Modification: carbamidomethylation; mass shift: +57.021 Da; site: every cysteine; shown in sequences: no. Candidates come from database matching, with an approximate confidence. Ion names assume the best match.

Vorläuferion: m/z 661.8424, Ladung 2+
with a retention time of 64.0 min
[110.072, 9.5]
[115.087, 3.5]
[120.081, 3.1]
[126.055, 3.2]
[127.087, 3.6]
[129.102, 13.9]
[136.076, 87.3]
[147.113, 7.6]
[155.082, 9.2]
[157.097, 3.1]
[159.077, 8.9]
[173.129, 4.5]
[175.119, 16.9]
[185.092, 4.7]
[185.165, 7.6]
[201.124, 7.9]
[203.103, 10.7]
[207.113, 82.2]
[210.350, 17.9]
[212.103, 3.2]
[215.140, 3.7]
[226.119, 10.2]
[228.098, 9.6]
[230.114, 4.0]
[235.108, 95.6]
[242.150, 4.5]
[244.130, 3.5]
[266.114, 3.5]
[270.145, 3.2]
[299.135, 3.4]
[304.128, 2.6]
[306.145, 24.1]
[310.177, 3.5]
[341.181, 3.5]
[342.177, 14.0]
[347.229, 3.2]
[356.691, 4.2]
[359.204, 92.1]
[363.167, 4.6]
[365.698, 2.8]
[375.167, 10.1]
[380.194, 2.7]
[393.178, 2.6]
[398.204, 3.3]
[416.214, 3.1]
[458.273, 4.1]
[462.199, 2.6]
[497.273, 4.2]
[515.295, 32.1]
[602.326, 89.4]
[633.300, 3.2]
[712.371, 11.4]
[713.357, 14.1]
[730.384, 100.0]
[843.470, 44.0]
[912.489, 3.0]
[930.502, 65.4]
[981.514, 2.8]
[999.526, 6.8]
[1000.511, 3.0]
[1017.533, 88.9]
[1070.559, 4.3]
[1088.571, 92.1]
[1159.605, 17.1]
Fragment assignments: 175.119 [y1+ +R], 359.204 [y3+ +PS], 458.273 [y4+ +V], 515.295 [y5+ +G], 602.326 [y6+ +S], 730.384 [y7+ +Q], 365.698 [y7++], 843.470 [y8+ +L], 930.502 [y9+ +S], 1017.533 [y10+ +S], 1088.571 [y11+ +A], 1159.605 [y12+ +A], 235.108 [b2+ +YA], 306.145 [b3+ +A], 393.178 [b4+ +S], 342.177 [y3-NH3+], 712.371 [y7-H2O+], 713.357 [y7-NH3+], 356.691 [y7-H2O++], 912.489 [y9-H2O+], 999.526 [y10-H2O+], 1000.511 [y10-NH3+], 1070.559 [y11-H2O+], 375.167 [b4-H2O+], 462.199 [b5-H2O+], 207.113 [a2+], 129.102 [internal GV-CO], 157.097 [internal GV], 159.077 [internal AS], 173.129 [internal SL-CO], 185.092 [internal PS], 201.124 [internal SL], 212.103 [internal AAS-H2O], 226.119 [internal SGV-H2O], 230.114 [internal AAS], 242.150 [internal LQ], 244.130 [internal SGV], 341.181 [internal SGVP], 416.214 [internal SSLQ], 136.076 [imm. Y]
Leading candidate: YAASSLQSGVPSR (near certain)
Modifications: none | Formula: C56H91N17O20 | Mass error: +5.8 ppm | Stretches of unproven order: P11-S12

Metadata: Source organism: Homo sapiens. Sample details: material: stimulated saliva; extract: LysC and trypsin digest; method: nano-LC C18 reversed phase, Q Exactive HF, top12 DDA HCD. Tandem mass spectra were obtained by HCD.